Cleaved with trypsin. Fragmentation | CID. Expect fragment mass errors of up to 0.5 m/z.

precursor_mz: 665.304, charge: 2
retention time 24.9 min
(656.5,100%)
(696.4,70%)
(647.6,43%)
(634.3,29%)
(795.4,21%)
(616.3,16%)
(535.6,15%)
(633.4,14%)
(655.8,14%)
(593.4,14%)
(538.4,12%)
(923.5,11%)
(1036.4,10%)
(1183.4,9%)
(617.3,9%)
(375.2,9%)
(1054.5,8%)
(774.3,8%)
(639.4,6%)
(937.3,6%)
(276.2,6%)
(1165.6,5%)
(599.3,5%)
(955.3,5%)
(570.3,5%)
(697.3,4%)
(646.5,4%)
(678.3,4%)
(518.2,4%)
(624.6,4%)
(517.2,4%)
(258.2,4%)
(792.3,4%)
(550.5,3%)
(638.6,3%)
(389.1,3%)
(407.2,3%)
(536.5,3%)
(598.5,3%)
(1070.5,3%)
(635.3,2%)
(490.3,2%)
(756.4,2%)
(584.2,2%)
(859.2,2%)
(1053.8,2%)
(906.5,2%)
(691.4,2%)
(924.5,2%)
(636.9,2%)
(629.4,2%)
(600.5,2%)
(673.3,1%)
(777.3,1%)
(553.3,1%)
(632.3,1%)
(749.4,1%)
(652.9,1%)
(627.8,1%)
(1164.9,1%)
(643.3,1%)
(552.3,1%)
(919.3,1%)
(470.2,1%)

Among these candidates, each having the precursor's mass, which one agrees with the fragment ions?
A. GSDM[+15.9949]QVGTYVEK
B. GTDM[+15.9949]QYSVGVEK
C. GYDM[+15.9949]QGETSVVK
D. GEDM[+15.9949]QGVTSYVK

It is A, GSDM[+15.9949]QVGTYVEK. Matched b and y ion counts: 18 for A, 6 for B, 2 for C and 4 for D.

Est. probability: 0.99
Assigned peaks:
258.2  y_2-H2O
276.2  y_2
375.2  y_3
389.1  b_4-H2O
407.2  b_4
517.2  b_5-H2O
518.2  b_5-NH3
535.6  y_9 2+
538.4  y_4
593.4  y_10 2+
616.3  b_6-H2O
634.3  b_6
635.3  b_6 isotope
639.4  y_5
656.5  precursor-H2O 2+
673.3  b_7-H2O
678.3  y_6-H2O
696.4  y_6
697.3  y_6 isotope
774.3  b_8-H2O
792.3  b_8
795.4  y_7
923.5  y_8
924.5  y_8 isotope
937.3  b_9-H2O
955.3  b_9
1036.4  b_10-H2O
1054.5  b_10
1070.5  y_9
1165.6  b_11-H2O
1183.4  b_11